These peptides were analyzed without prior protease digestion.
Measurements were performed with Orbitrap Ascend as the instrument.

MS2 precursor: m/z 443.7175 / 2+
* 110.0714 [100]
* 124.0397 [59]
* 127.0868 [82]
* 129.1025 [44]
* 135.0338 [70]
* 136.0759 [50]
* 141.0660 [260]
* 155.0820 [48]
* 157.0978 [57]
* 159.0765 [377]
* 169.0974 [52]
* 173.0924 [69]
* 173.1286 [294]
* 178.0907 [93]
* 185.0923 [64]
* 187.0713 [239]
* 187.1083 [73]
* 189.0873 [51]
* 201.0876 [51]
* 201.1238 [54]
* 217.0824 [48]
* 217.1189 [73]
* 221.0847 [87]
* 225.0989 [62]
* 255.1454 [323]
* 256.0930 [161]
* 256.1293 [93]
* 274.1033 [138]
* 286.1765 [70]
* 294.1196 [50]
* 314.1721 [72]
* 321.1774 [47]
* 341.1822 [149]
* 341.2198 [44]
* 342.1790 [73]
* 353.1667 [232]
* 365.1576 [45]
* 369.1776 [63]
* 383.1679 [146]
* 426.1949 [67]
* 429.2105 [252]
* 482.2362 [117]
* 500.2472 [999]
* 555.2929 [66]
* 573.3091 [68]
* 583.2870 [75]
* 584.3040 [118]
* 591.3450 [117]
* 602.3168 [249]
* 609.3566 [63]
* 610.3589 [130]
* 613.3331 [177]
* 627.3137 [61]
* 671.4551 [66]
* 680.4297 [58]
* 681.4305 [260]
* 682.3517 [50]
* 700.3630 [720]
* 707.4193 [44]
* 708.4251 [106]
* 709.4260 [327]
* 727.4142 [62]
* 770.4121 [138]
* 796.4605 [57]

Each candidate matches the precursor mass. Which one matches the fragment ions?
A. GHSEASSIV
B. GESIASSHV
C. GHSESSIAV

B

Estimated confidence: near certain, 99%
Labelled peaks: 255.15 y2; 342.18 y3; 429.21 y4; 500.25 y5; 613.33 y6; 700.36 y7; 187.07 b2; 274.10 b3; 482.24 y5-H2O; 682.35 y7-H2O; 256.09 b3-H2O; 369.18 b4-H2O; 159.08 a2; 173.13 int. SI-CO; 189.09 int. ES-CO; 201.12 int. SI; 217.08 int. ES; 225.10 int. SH; 383.17 int. ASSH; 110.07 Imm-H